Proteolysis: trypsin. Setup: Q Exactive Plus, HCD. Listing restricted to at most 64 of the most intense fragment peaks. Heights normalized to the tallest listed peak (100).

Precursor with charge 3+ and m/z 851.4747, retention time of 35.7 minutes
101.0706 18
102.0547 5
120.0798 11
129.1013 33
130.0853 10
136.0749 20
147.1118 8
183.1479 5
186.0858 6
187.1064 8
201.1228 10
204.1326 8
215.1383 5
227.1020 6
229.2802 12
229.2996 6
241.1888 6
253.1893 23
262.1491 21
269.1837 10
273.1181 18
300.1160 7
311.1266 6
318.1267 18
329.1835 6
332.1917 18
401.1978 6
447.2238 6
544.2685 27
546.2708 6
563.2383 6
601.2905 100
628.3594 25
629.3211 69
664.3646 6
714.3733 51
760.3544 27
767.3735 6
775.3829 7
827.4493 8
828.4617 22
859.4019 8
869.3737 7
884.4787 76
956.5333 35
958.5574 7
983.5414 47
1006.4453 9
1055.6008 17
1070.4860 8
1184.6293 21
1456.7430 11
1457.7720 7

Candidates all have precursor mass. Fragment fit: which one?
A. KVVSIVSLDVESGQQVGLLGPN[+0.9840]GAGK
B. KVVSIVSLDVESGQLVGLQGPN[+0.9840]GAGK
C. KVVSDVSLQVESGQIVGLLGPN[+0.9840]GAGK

Chosen: C (KVVSDVSLQVESGQIVGLLGPN[+0.9840]GAGK). Matched fragment ions of the b and y series: 10 for A, 6 for B and 15 for C.

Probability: 98%
Peak identities:
y1	147.1118
y2	204.1326
y4	332.1917
y5	447.2238
y6	544.2685
y7	601.2905
y8	714.3733
y9	827.4493
y10	884.4787
y11	983.5414
b6	628.3594
b8	828.4617
b9	956.5333
b10	1055.6008
b11	1184.6293
b14	1456.7430
y1-H2O	129.1013
y1-NH3	130.0853
y2-NH3	187.1064
int GQ	186.0858
int SL	201.1228
int SGQ	273.1181
int VVSD	401.1978
Imm-Q	101.0706
Imm-E	102.0547